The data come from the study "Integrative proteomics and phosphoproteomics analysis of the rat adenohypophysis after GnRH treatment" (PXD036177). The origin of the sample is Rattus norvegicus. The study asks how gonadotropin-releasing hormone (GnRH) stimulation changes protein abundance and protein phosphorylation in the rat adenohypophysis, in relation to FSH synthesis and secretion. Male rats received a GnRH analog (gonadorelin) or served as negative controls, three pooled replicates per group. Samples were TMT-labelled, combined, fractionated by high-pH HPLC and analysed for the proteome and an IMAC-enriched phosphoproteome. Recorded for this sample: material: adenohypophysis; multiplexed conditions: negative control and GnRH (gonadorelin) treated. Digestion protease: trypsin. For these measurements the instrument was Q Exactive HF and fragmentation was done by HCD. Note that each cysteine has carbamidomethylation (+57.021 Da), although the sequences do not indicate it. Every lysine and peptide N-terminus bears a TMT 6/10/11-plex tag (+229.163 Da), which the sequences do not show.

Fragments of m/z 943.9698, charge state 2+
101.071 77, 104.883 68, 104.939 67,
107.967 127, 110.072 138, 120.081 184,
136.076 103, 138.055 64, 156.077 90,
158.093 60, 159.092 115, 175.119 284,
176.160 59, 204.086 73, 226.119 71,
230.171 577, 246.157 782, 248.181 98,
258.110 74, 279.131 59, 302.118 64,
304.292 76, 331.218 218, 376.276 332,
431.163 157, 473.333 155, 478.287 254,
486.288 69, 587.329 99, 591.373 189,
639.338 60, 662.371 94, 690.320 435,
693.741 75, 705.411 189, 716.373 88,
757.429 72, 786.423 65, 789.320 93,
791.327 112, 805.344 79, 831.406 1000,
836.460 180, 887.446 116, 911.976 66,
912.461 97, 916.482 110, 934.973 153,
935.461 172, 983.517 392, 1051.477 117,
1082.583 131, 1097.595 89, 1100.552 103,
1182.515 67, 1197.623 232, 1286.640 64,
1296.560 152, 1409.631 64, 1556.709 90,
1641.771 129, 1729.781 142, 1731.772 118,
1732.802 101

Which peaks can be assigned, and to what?
y1 +R 175.119; y2 +A 246.157; y6 690.320; y7 +D 805.344; y9 +FV 1051.477; y10 +M 1182.515; y11 +N 1296.560; y12 +L 1409.631; y13 +F 1556.709; b1 +T 331.218; b2 +F 478.287; b3 +L 591.373; b4 +N 705.411; b5 +M 836.460; b6 +F 983.517; b7 +V 1082.583; b8 +D 1197.623; b12 1641.771; y1-NH3 158.093; p-H2O^2 934.973; p-NH3^2 935.461; imm Q 101.071; imm F 120.081; tag ion 230.171

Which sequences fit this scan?
TFLNMFVDSNQDAR (prob. 99%)

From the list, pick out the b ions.
b1, b2, b3, b4, b5, b6, b7, b8 and b12.

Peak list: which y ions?
y1, y2, y6, y7, y9, y10, y11, y12 and y13.